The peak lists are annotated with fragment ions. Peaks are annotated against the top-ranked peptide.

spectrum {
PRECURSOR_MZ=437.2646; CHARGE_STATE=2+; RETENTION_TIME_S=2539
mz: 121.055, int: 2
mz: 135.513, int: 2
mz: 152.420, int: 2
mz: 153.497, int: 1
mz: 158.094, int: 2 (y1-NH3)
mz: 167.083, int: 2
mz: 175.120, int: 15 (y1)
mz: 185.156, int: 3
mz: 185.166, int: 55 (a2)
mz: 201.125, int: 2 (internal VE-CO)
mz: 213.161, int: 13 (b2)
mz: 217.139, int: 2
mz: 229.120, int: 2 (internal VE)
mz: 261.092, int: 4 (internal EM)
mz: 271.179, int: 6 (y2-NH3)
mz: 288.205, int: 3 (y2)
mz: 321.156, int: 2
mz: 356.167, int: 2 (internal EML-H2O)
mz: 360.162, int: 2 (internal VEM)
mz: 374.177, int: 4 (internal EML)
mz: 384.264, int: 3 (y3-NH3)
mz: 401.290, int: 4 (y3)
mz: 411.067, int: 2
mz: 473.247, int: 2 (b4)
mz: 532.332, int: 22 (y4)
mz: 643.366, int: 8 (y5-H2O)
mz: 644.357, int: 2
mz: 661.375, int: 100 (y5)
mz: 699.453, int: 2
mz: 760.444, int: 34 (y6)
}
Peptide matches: {"IVEMLIR": "very high, 99%"}
Modifications: none | Formula: C39H72N10O10S | Error: -0.8 ppm | Matched intensity: 94% | Source protein: Integrin-linked protein kinase (LOC113497766, A0A7E5VY61) | Protein positions: 49-55 | Precursor neutral mass: 872.515 Da | Order taken from the database: none

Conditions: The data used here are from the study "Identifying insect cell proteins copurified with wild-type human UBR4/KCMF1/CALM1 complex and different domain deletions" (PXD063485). The sample was sourced from Trichoplusia ni. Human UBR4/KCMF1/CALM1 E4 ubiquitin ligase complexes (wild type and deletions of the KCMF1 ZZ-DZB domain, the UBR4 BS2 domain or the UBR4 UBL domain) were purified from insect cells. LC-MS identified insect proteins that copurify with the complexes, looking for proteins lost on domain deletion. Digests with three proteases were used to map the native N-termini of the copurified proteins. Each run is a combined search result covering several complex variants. Recorded for this sample: strain: High Five cells; material: purified recombinant human UBR4/KCMF1/CALM1 complex with copurified insect proteins; extract: HisTrap affinity and size-exclusion purification. Protease: trypsin. The measurements used Orbitrap Exploris 480 as the mass spectrometer and HCD for fragmentation.